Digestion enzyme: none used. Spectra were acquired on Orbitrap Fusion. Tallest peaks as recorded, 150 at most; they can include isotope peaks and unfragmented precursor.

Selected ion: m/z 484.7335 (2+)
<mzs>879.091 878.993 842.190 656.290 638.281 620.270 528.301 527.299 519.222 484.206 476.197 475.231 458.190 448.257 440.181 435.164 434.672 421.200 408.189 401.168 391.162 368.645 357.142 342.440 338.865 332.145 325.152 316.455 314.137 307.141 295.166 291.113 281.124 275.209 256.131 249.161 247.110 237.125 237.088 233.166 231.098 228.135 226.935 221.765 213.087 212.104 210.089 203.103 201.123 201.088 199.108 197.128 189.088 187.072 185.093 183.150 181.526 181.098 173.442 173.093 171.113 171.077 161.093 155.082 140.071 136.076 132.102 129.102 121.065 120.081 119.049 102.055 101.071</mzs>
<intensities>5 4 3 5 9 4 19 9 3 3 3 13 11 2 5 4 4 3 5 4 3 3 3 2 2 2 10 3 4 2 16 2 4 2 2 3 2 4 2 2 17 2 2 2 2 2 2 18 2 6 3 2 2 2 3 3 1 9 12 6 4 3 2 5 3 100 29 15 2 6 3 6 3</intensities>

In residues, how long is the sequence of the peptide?
Its length is 9 residues.

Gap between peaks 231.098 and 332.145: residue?
Here the gap is 101.047, a match for threonine (T) with its residue mass of 101.048.

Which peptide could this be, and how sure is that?
TETSGPTYI
Match confidence: 99%

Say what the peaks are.
imm E 102.055, y1 132.102, imm Y 136.076, int. GP 155.082, int. TS-CO 161.093, int. TS-H2O 171.077, int. PT-CO 171.113, int. PT-H2O 181.098, int. TS 189.088, int. PT 199.108, a2 203.103, b2-H2O 213.087, b2 231.098, int. GPT 256.131, y2 295.166, b3-H2O 314.137, b3 332.145, b4-H2O 401.168, b5-H2O 458.190, b5 476.197, b7-H2O 656.290

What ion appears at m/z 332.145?
Ion b3 is the peak at m/z 332.145: the first 3 residues (TET), charge 1+.

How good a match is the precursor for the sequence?
Taking 484.7322 as the calculated m/z, the error equals +2.7 ppm.

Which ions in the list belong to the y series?
y1 and y2.